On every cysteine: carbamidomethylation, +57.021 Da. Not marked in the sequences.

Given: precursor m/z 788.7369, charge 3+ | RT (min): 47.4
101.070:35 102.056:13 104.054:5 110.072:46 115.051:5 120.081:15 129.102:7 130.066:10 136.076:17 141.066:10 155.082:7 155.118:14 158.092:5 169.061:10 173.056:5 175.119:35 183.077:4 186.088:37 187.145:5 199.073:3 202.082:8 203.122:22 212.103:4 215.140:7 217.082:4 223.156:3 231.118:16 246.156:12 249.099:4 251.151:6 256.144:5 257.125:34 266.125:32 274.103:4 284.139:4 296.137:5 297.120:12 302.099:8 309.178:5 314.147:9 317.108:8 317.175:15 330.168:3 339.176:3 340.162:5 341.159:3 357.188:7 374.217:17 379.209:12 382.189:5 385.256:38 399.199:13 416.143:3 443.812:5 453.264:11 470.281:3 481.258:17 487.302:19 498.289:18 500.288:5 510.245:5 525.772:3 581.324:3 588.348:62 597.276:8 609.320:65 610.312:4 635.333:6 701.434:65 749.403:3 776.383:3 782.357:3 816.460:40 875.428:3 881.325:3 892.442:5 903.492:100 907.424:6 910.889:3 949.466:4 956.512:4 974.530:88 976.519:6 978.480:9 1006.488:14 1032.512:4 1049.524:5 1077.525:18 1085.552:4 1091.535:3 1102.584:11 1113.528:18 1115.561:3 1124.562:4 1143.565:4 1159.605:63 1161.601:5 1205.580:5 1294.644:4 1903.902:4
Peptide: VMIHQPWGGAQGQASDITIQAR, 0.99
Modifications: none
Monoisotopic mass: 2363.1804 Da
Precursor error: +3.6 ppm
Bonds covered: 18 of 21
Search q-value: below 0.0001
Source protein: ATP-dependent Clp protease proteolytic subunit (clpP, A0AA87NS11)
Annotation: {"y8": 903.492, "y9": 974.530, "y6": 701.434, "b5": 609.320, "y11": 1159.605, "y5": 588.348, "Imm-H": 110.072, "y7": 816.460, "internal QG": 186.088, "y1": 175.119, "Imm-Q": 101.070, "internal GAQ": 257.125, "internal HQ": 266.125, "a2": 203.122, "y4": 487.302, "b10": 1077.525, "y3": 374.217, "b4": 481.258, "b2": 231.118, "b9": 1006.488, "internal IHQ": 379.209, "y2": 246.156, "y10": 1102.584, "a4": 453.264, "internal QGQ": 314.147, "internal PWGGAQ": 597.276, "internal IT": 215.140, "y3-NH3": 357.188, "internal IH": 251.151, "y12-H2O++": 635.333, "internal IT-CO": 187.145, "b7": 892.442, "internal GG": 115.051, "Imm-M": 104.054, "internal MIH": 382.189, "b11": 1205.580, "y1-NH3": 158.092, "internal PW-CO": 256.144, "y10-NH3": 1085.552, "y9-H2O": 956.512, "internal PW": 284.139, "y21-NH3++": 1124.562, "b8": 949.466, "internal ASD": 274.103, "internal IH-CO": 223.156, "y4-NH3": 470.281, "a5": 581.324, "b7-NH3": 875.428, "internal PWG": 341.159, "internal DIT": 330.168}

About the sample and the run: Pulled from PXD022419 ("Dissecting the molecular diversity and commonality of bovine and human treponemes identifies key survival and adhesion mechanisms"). Recorded for this sample: material: cell pellet. Digest: trypsin. These spectra were measured on Q Exactive.